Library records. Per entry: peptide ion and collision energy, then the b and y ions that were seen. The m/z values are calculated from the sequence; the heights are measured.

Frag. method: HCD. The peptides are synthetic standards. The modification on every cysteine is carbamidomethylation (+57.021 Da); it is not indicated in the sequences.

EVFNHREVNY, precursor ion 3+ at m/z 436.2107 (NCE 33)
m=182.0812 h=999 [y1];
m=229.1183 h=258 [b2];
m=376.1867 h=233 [b3];
m=392.1985 h=430 [b6²⁺];
m=409.2012 h=49 [y6²⁺];
m=456.7198 h=213 [b7²⁺];
m=466.2227 h=72 [y7²⁺];
m=506.2540 h=96 [b8²⁺];
m=539.7569 h=34 [y8²⁺];
m=563.2755 h=134 [b9²⁺];
m=589.2911 h=34 [y9²⁺];
m=680.3362 h=57 [y5];
m=783.3896 h=144 [b6];
m=817.3951 h=116 [y6];
m=931.4380 h=79 [y7]

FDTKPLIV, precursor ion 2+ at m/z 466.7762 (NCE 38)
m=118.0863 h=999 [y1];
m=231.1703 h=432 [y2];
m=263.1026 h=499 [b2];
m=364.1503 h=137 [b3];
m=441.3072 h=532 [y4];
m=492.2453 h=82 [b4];
m=589.2980 h=235 [b5];
m=670.4498 h=67 [y6];
m=702.3821 h=320 [b6];
m=785.4767 h=40 [y7]

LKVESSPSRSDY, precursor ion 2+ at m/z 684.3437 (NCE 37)
m=182.0812 h=18 [y1];
m=242.1863 h=364 [b2];
m=297.1081 h=7 [y2];
m=341.2547 h=250 [b3];
m=362.6667 h=12 [y6²⁺];
m=384.1401 h=4 [y3];
m=470.2973 h=25 [b4];
m=540.2413 h=20 [y4];
m=557.3293 h=11 [b5];
m=593.8068 h=6 [b11²⁺];
m=627.2733 h=27 [y5];
m=627.8017 h=110 [y11²⁺];
m=724.3260 h=306 [y6];
m=811.3581 h=230 [y7];
m=898.3901 h=626 [y8];
m=1027.4327 h=741 [y9];
m=1126.5011 h=999 [y10];
m=1186.6062 h=6 [b11];
m=1254.5961 h=23 [y11]

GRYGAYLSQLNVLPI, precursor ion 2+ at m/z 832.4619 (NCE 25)
m=132.1019 h=2 [y1];
m=229.1547 h=999 [y2];
m=342.2387 h=116 [y3];
m=377.1932 h=5 [b3];
m=391.2032 h=4 [b7²⁺];
m=434.2146 h=5 [b4];
m=434.7192 h=3 [b8²⁺];
m=498.7485 h=13 [b9²⁺];
m=505.2518 h=11 [b5];
m=555.2905 h=37 [b10²⁺];
m=612.3120 h=140 [b11²⁺];
m=661.8462 h=393 [b12²⁺];
m=668.3151 h=18 [b6];
m=718.3882 h=122 [b13²⁺];
m=766.9146 h=20 [b14²⁺];
m=781.3992 h=37 [b7];
m=868.4312 h=14 [b8];
m=996.4897 h=31 [b9];
m=1109.5739 h=38 [b10];
m=1223.6167 h=35 [b11];
m=1322.6852 h=118 [b12];
m=1435.7692 h=472 [b13]

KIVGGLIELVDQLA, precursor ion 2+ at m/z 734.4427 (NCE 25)
m=203.1390 h=342 [y2];
m=242.1863 h=40 [b2];
m=331.1976 h=86 [y3];
m=341.2547 h=139 [b3];
m=398.2762 h=20 [b4];
m=405.7578 h=27 [b8²⁺];
m=446.2245 h=159 [y4];
m=455.2976 h=38 [b5];
m=462.2999 h=163 [b9²⁺];
m=511.8340 h=283 [b10²⁺];
m=545.2930 h=69 [y5];
m=568.3817 h=121 [b6];
m=569.3475 h=334 [b11²⁺];
m=633.3768 h=999 [b12²⁺];
m=658.3770 h=71 [y6];
m=681.4658 h=237 [b7];
m=689.9188 h=661 [b13²⁺];
m=787.4196 h=62 [y7];
m=810.5084 h=213 [b8];
m=900.5037 h=24 [y8];
m=923.5924 h=316 [b9];
m=1022.6608 h=559 [b10];
m=1127.6306 h=23 [y11];
m=1137.6877 h=195 [b11];
m=1226.6991 h=11 [y12];
m=1265.7463 h=396 [b12]

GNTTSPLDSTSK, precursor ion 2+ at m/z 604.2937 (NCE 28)
m=147.1128 h=26 [y1];
m=172.0717 h=223 [b2];
m=234.1448 h=40 [y2];
m=273.1194 h=152 [b3];
m=335.1925 h=33 [y3];
m=374.1978 h=79 [y7²⁺];
m=417.7138 h=51 [y8²⁺];
m=422.2245 h=132 [y4];
m=461.1991 h=28 [b5];
m=468.2376 h=3 [y9²⁺];
m=518.7615 h=30 [y10²⁺];
m=537.2515 h=91 [y5];
m=575.7830 h=4 [y11²⁺];
m=650.3356 h=53 [y6];
m=747.3883 h=999 [y7];
m=834.4203 h=743 [y8];
m=873.3948 h=3 [b9];
m=935.4680 h=426 [y9];
m=1036.5157 h=178 [y10]